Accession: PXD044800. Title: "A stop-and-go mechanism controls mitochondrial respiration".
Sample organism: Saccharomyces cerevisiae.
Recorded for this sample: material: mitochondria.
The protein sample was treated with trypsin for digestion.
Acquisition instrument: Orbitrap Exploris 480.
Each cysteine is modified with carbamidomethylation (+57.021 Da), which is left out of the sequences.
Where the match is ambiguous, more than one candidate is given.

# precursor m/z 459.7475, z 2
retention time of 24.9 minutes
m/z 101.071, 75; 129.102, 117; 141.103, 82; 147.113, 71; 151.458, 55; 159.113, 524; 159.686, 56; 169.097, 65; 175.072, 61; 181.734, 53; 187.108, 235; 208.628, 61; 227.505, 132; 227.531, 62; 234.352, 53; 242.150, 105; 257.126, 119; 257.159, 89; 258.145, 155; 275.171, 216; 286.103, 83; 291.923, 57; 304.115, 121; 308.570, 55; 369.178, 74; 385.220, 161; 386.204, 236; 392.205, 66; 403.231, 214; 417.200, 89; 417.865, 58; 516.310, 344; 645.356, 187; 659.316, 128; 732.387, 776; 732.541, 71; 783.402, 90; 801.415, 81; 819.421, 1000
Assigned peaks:
m/z 101.071: immonium Q
m/z 129.102: y1-H2O
m/z 147.113: y1
m/z 159.113: a2
m/z 169.097: b2-H2O
m/z 175.072: internal-SS
m/z 187.108: b2
m/z 242.150: internal-IQ
m/z 257.126: internal-QQ
m/z 257.159: y2-H2O
m/z 258.145: y2-NH3
m/z 275.171: y2
m/z 286.103: internal-SSE-H2O
m/z 304.115: internal-SSE
m/z 385.220: y3-H2O
m/z 386.204: y3-NH3
m/z 403.231: y3
m/z 417.200: internal-SSEI
m/z 516.310: y4
m/z 645.356: y5
m/z 732.387: y6
m/z 801.415: y7-H2O
m/z 819.421: y7
Top hit: VSSEIQQK, probability 0.99
Calculated monoisotopic mass: 917.4818 Da | Error: -1.5 ppm | Backbone bonds with an ion: 7 of 7 | Protein match: Mitochondrial escape protein 2 (YME2, P32843) | Species: Saccharomyces cerevisiae